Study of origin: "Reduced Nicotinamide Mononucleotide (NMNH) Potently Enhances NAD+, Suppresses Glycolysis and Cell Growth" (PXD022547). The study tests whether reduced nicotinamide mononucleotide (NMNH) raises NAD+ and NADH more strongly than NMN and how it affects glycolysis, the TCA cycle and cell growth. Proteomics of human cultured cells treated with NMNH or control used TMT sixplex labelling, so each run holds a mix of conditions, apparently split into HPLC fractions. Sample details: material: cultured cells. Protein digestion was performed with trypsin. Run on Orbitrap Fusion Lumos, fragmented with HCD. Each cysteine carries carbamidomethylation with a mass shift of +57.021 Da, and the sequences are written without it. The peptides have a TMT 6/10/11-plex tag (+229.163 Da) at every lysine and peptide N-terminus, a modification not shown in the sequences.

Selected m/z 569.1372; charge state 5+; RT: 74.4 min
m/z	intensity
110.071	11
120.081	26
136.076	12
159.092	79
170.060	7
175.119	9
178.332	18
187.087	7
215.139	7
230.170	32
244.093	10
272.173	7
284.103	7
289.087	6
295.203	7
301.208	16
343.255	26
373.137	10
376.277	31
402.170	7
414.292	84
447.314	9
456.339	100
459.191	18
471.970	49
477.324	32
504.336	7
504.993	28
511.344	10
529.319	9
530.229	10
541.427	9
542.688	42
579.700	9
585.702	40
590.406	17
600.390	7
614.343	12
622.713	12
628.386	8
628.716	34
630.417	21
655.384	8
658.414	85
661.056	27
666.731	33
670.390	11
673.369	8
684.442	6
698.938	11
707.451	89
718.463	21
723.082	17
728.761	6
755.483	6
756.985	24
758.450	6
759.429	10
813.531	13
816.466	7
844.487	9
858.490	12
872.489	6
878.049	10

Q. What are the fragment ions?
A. y1 +R 175.119; y3^2 +GK 295.203; y8^2 707.451; y8^3 471.970; y9^2 +V 756.985; y9^3 504.993; y10^2 +I 813.531; y10^3 542.688; y11^2 +E 878.049; y11^3 585.702; y12^3 +E 628.716; y13^3 +N 666.731; y14^3 +W 728.761; b1 +A 301.208; b2 +L 414.292; b3 +P 511.344; b4 +F 658.414; b5 +W 844.487; y8-17^2 698.938; a4 630.417; internal-NE 244.093; internal-NEE 373.137; internal-IKE 600.390; imm. F 120.081; imm. W 159.092; tag ion 230.170

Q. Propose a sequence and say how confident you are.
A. ALPFWNEEIVPQIKEGKR
Confidence: 99%

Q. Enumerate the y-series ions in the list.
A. y1, y3, y8, y9, y10, y11, y12, y13 and y14.

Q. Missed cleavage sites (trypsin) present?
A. 2 missed, following K14 and K17.

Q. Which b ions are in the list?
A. b1, b2, b3, b4 and b5.

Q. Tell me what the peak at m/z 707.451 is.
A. The ion observed at m/z 707.451 is y8^2. It represents the last 8 residues (PQIKEGKR), charge 2+.